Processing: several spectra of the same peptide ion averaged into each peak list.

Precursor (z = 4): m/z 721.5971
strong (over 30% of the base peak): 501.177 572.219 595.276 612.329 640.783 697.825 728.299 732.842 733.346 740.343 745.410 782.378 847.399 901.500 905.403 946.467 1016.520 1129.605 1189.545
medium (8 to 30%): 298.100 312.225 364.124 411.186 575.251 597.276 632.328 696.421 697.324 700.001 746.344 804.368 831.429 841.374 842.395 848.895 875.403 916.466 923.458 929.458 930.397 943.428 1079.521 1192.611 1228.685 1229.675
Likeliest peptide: LFGSHGFTVQDMVALSGGHTLGVAHC[+57.0215]AN - near certain, 99%
Modifications: carbamidomethylation on C26
Molecular formula: C125H191N37O38S2
Monoisotopic mass: 2882.3592 Da
Matched intensity: 49%
Backbone bonds with an ion: 15 of 27
Order not fixed by the main ion series: L1-F7, G17-T20, G22-V23, C26-N28
Peak assignments: 733.346: y15++ 13C; 732.842: y15++; 782.378: y16++; 595.276: b11++; 946.467: b9; 847.399: b8; 697.825: y14++ 13C; 905.403: y18++; 640.783: y13++; 1189.545: b11; 728.299: y7; 501.177: y4; 572.219: y5; 697.324: y14++; 841.374: y8; 746.344: b7; 597.276: y12++; 364.124: y3

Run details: Biological source: Zea mays. Method used for fragmentation: CID.